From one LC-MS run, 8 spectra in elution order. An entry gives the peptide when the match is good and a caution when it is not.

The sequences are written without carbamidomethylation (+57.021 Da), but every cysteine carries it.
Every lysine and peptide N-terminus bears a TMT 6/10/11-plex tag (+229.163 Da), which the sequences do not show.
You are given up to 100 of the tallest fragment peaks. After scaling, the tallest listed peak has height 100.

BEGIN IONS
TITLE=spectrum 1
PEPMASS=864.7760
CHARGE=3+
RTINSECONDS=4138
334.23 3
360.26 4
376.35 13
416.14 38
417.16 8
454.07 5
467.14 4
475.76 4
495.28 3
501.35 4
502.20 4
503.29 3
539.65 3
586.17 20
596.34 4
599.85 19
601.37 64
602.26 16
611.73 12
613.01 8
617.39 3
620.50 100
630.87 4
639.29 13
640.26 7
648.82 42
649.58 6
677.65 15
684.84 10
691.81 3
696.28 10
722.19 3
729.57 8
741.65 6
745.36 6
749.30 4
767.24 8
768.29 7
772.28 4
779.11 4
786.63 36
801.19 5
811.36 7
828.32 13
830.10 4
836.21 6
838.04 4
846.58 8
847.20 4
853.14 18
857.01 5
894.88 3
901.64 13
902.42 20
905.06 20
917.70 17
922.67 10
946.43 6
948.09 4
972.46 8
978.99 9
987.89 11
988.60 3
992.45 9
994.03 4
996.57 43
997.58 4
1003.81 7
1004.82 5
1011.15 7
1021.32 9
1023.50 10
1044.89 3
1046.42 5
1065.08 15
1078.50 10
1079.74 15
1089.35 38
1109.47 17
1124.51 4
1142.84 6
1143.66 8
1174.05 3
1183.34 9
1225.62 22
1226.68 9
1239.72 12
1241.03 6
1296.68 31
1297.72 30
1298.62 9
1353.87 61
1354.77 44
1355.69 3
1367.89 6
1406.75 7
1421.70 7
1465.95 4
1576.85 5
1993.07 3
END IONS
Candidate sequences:
1. GEP[Oxidation]GPP[Oxidation]GPAGFAGPP[Oxidation]GADGQPGAK, medium, 70%
2. anything else, very low, 30%
Annotated peaks:
  376.35 y1
  416.14 b2
  417.16 b2 13C
  501.35 a3
  586.17 b4
  601.37 y4
  602.26 y4 13C
  620.50 y11(2+)
  648.82 y12(2+) or b12(2+)
  677.65 b13(2+)
  684.84 y13(2+)
  729.57 y5
  786.63 y15(2+) or y6
  846.58 b17(2+)
  901.64 y7
  972.46 y8
  996.57 b20(2+)
  1021.32 b9
  1023.50 y21-18(2+)
  1078.50 b10
  1089.35 y22(2+)
  1109.47 b23(2+)
  1124.51 y10-18
  1225.62 b11
  1226.68 b11 13C
  1239.72 y11
  1296.68 y12 or b12
  1353.87 b13
  1354.77 b13 13C
  1367.89 y13

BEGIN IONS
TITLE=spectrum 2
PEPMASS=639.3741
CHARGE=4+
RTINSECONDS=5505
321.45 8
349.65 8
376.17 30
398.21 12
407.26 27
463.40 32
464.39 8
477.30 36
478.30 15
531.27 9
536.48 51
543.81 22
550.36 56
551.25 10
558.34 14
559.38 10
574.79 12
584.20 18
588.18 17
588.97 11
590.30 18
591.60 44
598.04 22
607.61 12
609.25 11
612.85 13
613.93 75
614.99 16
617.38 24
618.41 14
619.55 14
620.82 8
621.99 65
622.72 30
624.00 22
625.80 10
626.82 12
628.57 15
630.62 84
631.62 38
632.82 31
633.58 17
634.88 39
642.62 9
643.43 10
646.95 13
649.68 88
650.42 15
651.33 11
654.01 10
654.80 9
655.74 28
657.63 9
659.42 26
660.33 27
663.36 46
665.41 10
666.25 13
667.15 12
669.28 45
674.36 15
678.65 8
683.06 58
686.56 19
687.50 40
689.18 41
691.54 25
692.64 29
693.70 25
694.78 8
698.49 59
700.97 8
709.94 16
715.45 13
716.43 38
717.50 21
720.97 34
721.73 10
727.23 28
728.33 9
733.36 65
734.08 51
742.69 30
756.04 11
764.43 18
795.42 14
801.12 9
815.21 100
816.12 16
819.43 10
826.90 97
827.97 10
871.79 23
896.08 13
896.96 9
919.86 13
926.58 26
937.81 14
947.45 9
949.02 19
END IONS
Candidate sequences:
1. AGSITGPLYTHRPPITISSK, high, 99%
Bond coverage: 12 of 19
Specificity: one end was not made by the enzyme
Annotated peaks:
  376.17 y1
  463.40 y2
  464.39 y2 13C
  550.36 y3
  551.25 y3 13C
  558.34 b4
  613.93 y14(3+)
  634.88 precursor-18(4+)
  659.42 b5
  663.36 y4
  669.28 b17(3+)
  683.06 y10(2+)
  716.43 b6
  717.50 b6 13C
  733.36 y11(2+) or y18(3+)
  742.69 b12(2+)
  764.43 y5
  815.21 y12(2+)
  871.79 y13(2+)
  896.08 b15(2+)
  926.58 b8

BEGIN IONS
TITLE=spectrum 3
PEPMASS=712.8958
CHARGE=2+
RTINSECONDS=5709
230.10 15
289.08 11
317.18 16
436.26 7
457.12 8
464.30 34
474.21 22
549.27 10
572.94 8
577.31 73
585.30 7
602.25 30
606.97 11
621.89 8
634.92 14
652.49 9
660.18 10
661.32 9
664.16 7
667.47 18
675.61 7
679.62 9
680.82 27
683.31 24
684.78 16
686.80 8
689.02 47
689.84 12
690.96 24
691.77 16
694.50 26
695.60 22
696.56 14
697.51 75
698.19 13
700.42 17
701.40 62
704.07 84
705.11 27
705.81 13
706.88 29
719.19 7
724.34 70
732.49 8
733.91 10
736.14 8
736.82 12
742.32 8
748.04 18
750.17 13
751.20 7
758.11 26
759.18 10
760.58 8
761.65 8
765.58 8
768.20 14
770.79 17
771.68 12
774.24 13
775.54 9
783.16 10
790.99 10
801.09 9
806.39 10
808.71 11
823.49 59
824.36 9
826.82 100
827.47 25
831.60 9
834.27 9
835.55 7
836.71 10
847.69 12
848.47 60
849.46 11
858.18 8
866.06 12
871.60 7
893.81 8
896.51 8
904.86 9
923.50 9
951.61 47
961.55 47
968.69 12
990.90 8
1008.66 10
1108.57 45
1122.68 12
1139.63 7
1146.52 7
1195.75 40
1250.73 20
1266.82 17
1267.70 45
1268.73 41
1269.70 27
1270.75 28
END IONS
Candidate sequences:
1. SFLFVQGNQR, high, 99%
Bond coverage: 9 of 9
Specificity: one end was not made by the enzyme
Annotated peaks:
  317.18 b1
  436.26 a2
  464.30 b2
  474.21 y4
  549.27 a3
  577.31 b3
  585.30 y5-17
  602.25 y5
  701.40 y6
  704.07 precursor-18(2+)
  724.34 b4
  823.49 b5
  824.36 b5 13C
  848.47 y7
  849.46 y7 13C
  951.61 b6
  961.55 y8
  1008.66 b7
  1108.57 y9
  1122.68 b8
  1250.73 b9

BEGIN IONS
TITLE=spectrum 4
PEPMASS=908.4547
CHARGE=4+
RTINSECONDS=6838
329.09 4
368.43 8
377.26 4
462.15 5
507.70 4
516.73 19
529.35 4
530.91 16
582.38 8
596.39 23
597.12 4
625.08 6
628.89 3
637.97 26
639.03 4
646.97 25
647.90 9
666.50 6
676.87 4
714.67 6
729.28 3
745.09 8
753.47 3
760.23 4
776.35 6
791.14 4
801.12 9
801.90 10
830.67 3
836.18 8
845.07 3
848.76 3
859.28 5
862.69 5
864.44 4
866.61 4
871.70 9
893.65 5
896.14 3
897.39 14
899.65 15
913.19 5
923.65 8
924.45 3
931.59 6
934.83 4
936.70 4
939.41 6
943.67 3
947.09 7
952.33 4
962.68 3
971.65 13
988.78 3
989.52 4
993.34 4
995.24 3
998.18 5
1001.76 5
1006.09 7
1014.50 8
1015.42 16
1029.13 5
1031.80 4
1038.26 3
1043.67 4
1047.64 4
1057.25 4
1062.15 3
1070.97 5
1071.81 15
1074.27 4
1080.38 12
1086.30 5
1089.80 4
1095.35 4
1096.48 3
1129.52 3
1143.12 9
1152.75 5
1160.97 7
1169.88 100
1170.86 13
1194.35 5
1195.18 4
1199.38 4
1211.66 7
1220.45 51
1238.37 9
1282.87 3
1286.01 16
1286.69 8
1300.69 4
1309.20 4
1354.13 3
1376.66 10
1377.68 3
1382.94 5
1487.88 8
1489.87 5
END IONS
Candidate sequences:
1. VSIHSLGHMTPVLSPQNLLSCDTHQQQGCR via the M+1 peak, medium, 75%
2. VSIHSLGHMTPVLSPQN[Deamidated]LLSCDTHQQQGCR, very low, 10%
3. anything else, very low, 15%
Annotated peaks for the leading candidate:
  529.35 b3
  530.91 b8(2+)
  596.39 b9(2+) or b15(3+)
  646.97 b10(2+)
  666.50 b4
  753.47 b5
  776.35 y6
  801.90 y13(2+) or b13(2+)
  866.61 b6
  893.65 b15(2+)
  923.65 b7
  924.45 b7 13C
  971.65 y16(2+)
  1014.50 y8
  1071.81 y18(2+)
  1080.38 b27(3+)
  1129.52 y9
  1169.88 y20(2+)
  1220.45 y21(2+)
  1286.01 y22(2+)
  1376.66 y11
  1377.68 y11 13C

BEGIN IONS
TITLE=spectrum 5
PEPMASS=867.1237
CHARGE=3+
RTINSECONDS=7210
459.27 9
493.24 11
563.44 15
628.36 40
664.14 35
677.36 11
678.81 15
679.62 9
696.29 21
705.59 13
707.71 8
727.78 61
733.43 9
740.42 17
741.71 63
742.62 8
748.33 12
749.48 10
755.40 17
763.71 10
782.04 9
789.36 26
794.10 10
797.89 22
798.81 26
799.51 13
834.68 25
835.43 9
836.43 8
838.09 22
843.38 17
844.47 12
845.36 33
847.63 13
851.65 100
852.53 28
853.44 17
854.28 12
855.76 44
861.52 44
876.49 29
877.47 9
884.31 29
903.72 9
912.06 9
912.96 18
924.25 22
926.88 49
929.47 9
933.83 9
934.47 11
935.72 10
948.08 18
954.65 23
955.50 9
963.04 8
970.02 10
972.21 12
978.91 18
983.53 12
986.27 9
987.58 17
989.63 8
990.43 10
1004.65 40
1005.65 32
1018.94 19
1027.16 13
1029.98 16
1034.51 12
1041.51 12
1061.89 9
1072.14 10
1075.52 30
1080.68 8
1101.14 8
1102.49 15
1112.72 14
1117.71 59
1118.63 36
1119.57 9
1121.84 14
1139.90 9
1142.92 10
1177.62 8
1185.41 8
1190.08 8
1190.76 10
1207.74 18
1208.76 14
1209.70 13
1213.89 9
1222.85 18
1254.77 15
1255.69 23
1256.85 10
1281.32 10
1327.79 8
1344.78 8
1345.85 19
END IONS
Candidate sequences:
1. QNLFTTWSHHLQQANIQFR via the M+1 peak, low, 40%
2. Q[Deamidated]NLFTTWSHHLQQANIQFR, very low, 15%
3. QNLFTTWSHHLQQ[Deamidated]ANIQFR, very low, 15%
4. QN[Deamidated]LFTTWSHHLQQANIQFR, very low, 5%
5. anything else, very low, 25%
Annotated peaks for the leading candidate:
  563.44 y4
  664.14 b9-18(2+)
  677.36 y5
  741.71 b10(2+)
  876.49 y7
  877.47 y7 13C
  934.47 b6 or y15(2+)
  1004.65 y8
  1005.65 y8 13C
  1018.94 b15(2+)
  1075.52 b16(2+)
  1117.71 y9
  1118.63 y9 13C
  1207.74 b8
  1208.76 b8 13C
  1254.77 y10
  1327.79 b9-17
  1344.78 b9

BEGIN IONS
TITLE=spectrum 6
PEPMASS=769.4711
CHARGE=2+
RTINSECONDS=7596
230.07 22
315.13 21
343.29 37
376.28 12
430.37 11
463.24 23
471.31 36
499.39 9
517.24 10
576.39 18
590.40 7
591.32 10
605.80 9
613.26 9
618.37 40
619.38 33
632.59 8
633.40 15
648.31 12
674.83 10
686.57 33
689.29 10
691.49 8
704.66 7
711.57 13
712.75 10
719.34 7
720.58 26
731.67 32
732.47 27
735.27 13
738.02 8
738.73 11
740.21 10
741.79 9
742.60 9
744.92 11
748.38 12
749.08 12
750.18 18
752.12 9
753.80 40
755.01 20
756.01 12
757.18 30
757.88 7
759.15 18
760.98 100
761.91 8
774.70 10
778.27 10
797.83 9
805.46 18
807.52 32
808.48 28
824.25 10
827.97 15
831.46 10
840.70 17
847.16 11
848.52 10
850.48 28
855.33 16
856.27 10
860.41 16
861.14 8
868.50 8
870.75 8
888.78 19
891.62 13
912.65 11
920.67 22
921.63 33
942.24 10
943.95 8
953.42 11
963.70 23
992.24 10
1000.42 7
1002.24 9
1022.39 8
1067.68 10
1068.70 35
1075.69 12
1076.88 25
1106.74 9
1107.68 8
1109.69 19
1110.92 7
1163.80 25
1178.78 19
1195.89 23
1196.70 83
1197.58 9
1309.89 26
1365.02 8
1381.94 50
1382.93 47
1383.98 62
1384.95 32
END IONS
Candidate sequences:
1. LQFISSGLSK, high, 99%
Bond coverage: 9 of 9
Specificity: one end was not made by the enzyme
Annotated peaks:
  343.29 b1
  376.28 y1
  463.24 y2
  471.31 b2
  576.39 y3
  590.40 a3
  618.37 b3
  633.40 y4
  720.58 y5
  731.67 b4
  807.52 y6
  920.67 y7
  1067.68 y8
  1075.69 b8

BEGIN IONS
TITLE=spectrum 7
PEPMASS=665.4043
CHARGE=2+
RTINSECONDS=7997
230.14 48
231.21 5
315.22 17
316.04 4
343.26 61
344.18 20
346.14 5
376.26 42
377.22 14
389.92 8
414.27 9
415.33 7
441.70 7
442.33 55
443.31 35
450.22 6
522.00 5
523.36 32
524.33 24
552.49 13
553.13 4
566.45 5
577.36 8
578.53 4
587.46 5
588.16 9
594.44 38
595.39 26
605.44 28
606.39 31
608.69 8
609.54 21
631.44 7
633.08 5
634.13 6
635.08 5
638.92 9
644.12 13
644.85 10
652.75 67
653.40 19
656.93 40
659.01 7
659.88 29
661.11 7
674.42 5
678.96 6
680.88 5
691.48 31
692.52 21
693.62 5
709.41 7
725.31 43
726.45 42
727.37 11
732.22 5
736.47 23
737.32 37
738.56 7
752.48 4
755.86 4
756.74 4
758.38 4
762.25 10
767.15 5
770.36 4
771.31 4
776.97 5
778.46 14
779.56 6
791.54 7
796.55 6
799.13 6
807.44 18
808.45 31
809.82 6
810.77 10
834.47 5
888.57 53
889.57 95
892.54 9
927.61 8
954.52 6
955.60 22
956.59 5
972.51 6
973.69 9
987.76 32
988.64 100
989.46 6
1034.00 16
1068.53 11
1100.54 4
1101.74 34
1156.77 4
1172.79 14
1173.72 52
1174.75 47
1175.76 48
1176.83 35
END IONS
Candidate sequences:
1. LVYMAFK, high, 99%
Bond coverage: 6 of 6
Specificity: one end was not made by the enzyme
Annotated peaks:
  315.22 a1
  343.26 b1
  376.26 y1
  377.22 y1 13C
  414.27 a2
  442.33 b2
  523.36 y2
  577.36 a3 or y3-17
  587.46 b3-18
  594.44 y3
  605.44 b3
  725.31 y4
  736.47 b4
  807.44 b5
  888.57 y5
  954.52 b6
  987.76 y6

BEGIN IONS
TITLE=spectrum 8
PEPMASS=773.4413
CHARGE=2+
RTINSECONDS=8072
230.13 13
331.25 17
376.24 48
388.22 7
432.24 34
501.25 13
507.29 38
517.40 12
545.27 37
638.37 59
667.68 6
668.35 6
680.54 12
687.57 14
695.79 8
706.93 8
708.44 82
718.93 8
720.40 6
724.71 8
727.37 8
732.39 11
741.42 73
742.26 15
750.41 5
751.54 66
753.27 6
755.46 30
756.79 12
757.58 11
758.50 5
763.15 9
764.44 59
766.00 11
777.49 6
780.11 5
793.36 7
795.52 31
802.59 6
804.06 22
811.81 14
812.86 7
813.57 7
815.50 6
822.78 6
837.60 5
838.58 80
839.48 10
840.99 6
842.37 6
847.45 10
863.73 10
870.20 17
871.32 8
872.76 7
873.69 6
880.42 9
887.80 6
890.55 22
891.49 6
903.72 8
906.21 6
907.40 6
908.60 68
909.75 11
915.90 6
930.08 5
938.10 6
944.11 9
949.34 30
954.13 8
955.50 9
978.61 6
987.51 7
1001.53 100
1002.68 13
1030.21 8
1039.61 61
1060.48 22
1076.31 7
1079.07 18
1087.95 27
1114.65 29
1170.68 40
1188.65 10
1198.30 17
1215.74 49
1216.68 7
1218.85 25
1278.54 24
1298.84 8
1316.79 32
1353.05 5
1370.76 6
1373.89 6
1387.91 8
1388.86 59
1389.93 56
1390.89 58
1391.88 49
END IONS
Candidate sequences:
1. TTLYSLMMK, high, 99%
Bond coverage: 8 of 8
Annotated peaks:
  331.25 b1
  376.24 y1 or y4(2+)
  432.24 b2
  501.25 y6(2+)
  507.29 y2
  517.40 a3
  545.27 b3
  638.37 y3
  708.44 b4
  751.54 y4
  764.44 precursor-18(2+)
  777.49 b5-18
  795.52 b5
  838.58 y5
  839.48 y5 13C
  890.55 b6-18
  891.49 b6-18 13C
  908.60 b6
  909.75 b6 13C
  1001.53 y6
  1002.68 y6 13C
  1039.61 b7
  1114.65 y7
  1170.68 b8
  1215.74 y8
  1216.68 y8 13C

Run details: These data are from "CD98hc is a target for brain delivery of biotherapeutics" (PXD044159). The biological material was derived from Homo sapiens. Proteins were subjected to digestion with trypsin. Spectra from Orbitrap Fusion, fragmentation method CID. Fragment m/z values are accurate only to about 0.5.